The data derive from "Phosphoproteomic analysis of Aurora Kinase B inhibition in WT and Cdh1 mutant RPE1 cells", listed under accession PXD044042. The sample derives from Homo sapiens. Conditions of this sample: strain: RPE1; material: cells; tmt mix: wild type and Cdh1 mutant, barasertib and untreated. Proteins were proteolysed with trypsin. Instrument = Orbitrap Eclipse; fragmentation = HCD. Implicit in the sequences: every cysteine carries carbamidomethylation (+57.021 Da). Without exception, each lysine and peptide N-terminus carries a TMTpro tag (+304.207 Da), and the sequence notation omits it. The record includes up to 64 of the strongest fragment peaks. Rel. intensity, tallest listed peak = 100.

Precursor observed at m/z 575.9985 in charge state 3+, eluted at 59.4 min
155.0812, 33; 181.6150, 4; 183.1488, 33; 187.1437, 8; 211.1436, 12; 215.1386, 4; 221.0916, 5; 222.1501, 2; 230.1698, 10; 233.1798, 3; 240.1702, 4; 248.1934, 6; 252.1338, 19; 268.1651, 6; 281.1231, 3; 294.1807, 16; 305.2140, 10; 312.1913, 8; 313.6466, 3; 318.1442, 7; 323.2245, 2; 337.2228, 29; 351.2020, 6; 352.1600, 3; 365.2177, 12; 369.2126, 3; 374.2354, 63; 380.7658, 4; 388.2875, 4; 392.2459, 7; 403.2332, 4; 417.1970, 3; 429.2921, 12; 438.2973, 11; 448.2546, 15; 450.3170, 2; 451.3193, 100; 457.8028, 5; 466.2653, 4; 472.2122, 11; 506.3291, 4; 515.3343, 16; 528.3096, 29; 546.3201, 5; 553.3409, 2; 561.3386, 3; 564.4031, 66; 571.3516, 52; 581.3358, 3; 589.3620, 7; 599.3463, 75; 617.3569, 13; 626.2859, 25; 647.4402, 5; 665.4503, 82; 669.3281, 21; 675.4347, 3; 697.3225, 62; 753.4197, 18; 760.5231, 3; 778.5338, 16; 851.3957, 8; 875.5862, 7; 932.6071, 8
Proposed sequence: S(ph)PGAPGPLTLK (0.99)
Calculated mass: 1724.9723 Da | Precursor error: +0.8 ppm | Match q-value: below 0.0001 | From protein: Zyxin (ZYX, Q15942) | Location: 344-354 | Protein's organism: Homo sapiens | Precursor neutral mass: 1724.974 Da | Residues whose order the peaks leave open: P2-G3
Peak identities:
451.3193: y1
564.4031: y2
665.4503: y3
778.5338: y4
875.5862: y5
438.2973: y5^2
932.6071: y6
515.3343: y7^2
472.2122: b1
626.2859: b3
697.3225: b4
851.3957: b6
647.4402: y3-H2O
760.5231: y4-H2O
380.7658: y4-H2O^2
429.2921: y5-H2O^2
457.8028: y6-H2O^2
506.3291: y7-H2O^2
528.3096: b3-H3PO4
599.3463: b4-H3PO4
753.4197: b6-H3PO4
669.3281: a4
155.0812: internal PG
183.1488: internal PL-CO
187.1437: internal LT-CO
211.1436: internal PL
215.1386: internal LT
252.1338: internal PGP
268.1651: internal GPL
294.1807: internal PLT-H2O
312.1913: internal PLT
365.2177: internal PGPL
369.2126: internal GPLT
466.2653: internal PGPLT
305.2140: whole tag